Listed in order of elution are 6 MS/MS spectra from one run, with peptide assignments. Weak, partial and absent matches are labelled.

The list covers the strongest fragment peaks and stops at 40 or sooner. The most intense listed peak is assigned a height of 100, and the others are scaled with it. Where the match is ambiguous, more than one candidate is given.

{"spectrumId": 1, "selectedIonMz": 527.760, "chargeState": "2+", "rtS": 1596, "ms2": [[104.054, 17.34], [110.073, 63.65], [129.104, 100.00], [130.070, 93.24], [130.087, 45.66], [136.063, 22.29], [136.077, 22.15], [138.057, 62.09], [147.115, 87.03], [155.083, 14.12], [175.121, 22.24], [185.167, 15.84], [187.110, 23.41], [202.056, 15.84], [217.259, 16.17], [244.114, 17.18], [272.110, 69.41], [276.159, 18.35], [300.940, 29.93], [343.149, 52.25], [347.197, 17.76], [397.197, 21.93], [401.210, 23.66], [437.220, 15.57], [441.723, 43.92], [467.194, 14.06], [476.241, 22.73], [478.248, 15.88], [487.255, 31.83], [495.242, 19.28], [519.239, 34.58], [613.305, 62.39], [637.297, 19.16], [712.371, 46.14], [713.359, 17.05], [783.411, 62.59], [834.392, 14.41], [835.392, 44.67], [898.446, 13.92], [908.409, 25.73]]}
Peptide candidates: {"(+26.02)-MNAVHEAEK": 0.85}
Calculated monoisotopic mass: 1053.4913 Da | Intensity explained: 60% | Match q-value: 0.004 | Neutral mass: 1053.505 Da
Assigned peaks: imm M (104.054), imm H (110.073), y1-H2O (129.104), a1 (130.070), y1-NH3 (130.087), y1 (147.115), a2 (244.114), b2 (272.110), y2 (276.159), b3 (343.149), y3 (347.197), AVHE internal (437.220), HEAE internal (467.194), y4 (476.241), y5 (613.305), y6 (712.371), y7 (783.411), b8 (908.409)

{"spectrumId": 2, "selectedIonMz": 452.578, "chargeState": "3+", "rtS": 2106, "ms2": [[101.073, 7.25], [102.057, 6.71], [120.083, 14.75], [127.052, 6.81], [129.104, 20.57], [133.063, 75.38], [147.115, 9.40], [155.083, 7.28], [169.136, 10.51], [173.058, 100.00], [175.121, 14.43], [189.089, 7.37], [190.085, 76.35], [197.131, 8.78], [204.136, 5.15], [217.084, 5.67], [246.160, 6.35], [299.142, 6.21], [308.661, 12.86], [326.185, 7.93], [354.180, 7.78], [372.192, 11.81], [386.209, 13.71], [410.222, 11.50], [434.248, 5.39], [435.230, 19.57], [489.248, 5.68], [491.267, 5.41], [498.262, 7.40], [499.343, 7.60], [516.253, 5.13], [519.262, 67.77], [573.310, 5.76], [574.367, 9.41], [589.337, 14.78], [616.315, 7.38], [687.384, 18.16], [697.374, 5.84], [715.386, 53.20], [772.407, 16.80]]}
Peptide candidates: {"KQLMTEREYR selected as M+2": 0.35}
Neutral mass: 1354.712 Da (M+2 peak)
Assigned peaks: y1 (175.121), b7-H2O 2+ (435.230)

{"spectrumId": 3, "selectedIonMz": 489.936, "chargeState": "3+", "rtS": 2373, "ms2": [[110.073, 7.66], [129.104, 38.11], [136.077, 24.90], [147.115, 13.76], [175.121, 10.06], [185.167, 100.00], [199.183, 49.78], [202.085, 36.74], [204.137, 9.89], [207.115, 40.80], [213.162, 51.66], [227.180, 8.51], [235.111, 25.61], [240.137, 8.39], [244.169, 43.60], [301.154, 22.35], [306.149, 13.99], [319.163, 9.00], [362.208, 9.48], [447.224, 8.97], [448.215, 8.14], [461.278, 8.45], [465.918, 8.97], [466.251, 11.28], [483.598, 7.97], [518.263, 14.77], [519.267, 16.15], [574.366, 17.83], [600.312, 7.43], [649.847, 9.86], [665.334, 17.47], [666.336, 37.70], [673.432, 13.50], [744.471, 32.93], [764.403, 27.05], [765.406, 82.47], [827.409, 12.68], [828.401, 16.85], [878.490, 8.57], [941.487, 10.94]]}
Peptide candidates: unknown
Neutral mass: 1466.786 Da

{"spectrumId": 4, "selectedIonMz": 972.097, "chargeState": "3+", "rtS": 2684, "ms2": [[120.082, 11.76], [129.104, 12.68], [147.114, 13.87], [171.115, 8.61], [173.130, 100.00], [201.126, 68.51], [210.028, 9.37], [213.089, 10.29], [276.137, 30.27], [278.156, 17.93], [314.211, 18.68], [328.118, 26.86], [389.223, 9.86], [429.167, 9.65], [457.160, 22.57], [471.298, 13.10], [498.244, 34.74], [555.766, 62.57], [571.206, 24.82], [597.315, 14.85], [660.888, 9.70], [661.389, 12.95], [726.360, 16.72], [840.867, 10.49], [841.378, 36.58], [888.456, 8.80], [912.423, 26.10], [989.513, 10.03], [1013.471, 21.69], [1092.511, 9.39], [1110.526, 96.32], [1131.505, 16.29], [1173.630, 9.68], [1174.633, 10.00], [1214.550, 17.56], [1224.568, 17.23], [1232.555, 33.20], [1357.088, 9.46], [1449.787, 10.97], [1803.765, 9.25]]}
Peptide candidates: {"TVLADYHDTDTPDDENPTADEVGYMK selected as M+2": 0.98}
Calculated monoisotopic mass: 2911.2342 Da | Intensity explained: 81% | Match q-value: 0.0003 | Neutral mass: 2913.269 Da (M+2 peak)
Assigned peaks: y1-H2O (129.104), y1 (147.114), a2 (173.130), b2 (201.126), PD internal (213.089), y2 (278.156), b3 (314.211), PDD internal (328.118), DTPD internal (429.167), PDDE internal (457.160), y4 (498.244), y10 2+ (555.766), PDDEN internal (571.206), y5 (597.315), y6 (726.360), y15 2+ (840.867), y7 (841.378), y8 (912.423), y9 (1013.471), y10-H2O (1092.511), y10 (1110.526), b10 (1131.505), b11-H2O (1214.550), y11 (1224.568), b11 (1232.555)

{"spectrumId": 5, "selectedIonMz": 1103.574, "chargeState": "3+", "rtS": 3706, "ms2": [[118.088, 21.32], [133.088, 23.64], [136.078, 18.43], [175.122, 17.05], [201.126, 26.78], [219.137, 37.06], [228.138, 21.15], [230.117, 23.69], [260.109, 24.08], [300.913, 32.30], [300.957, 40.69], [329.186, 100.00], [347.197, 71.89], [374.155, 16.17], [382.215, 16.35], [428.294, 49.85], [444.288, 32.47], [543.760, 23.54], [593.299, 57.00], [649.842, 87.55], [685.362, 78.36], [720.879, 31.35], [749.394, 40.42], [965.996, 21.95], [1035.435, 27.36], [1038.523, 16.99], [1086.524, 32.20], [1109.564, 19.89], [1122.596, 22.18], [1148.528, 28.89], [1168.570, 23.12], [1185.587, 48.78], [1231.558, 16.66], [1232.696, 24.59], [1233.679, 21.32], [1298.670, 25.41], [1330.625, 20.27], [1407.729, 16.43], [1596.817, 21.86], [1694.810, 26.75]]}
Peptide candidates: {"EQGLANSGDTIVIAAGVPMSQSGTTNM(+15.99)ITVQTV selected as M+2": 0.35, "EQGLANSGDTIVIAAGVPM(+15.99)SQSGTTNMITVQTV selected as M+2": 0.20}
The site of the modification is ambiguous.
Neutral mass: 3307.700 Da (M+2 peak)
Assigned peaks (first sequence): y1 (118.088), y2-H2O (201.126), y2 (219.137), AGV internal (228.138), a2 (230.117), y3-H2O (329.186), y3 (347.197), b11 (1086.524), b12-NH3 (1168.570), b12 (1185.587), b13 (1298.670), b17 (1596.817)

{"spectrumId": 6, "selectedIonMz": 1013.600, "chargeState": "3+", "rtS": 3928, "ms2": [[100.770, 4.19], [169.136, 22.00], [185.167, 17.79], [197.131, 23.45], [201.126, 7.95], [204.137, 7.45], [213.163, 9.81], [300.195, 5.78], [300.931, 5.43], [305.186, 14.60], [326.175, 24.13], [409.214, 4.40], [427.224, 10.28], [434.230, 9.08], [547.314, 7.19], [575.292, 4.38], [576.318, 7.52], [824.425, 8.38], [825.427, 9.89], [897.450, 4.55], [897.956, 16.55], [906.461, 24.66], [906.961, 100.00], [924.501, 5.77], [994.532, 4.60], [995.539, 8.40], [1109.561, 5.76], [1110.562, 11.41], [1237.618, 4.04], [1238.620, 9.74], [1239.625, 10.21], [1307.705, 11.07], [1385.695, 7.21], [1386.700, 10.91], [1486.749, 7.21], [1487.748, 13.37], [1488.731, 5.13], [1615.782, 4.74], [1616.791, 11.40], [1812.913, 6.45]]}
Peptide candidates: none found
Neutral mass: 3037.778 Da

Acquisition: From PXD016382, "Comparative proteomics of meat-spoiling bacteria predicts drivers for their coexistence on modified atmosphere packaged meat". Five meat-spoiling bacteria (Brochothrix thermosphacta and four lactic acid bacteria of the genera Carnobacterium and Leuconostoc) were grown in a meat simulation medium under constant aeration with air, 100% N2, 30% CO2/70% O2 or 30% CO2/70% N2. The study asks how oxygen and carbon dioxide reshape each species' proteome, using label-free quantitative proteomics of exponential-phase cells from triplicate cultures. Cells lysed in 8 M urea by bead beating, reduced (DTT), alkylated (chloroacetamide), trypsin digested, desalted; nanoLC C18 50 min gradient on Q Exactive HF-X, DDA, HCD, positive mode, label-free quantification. Recorded for this sample: material: bacterial cells; medium: meat simulation medium; time: exponential growth phase. The digesting enzyme was trypsin. Spectra were acquired by HCD fragmentation; the instrument was Q Exactive HF-X.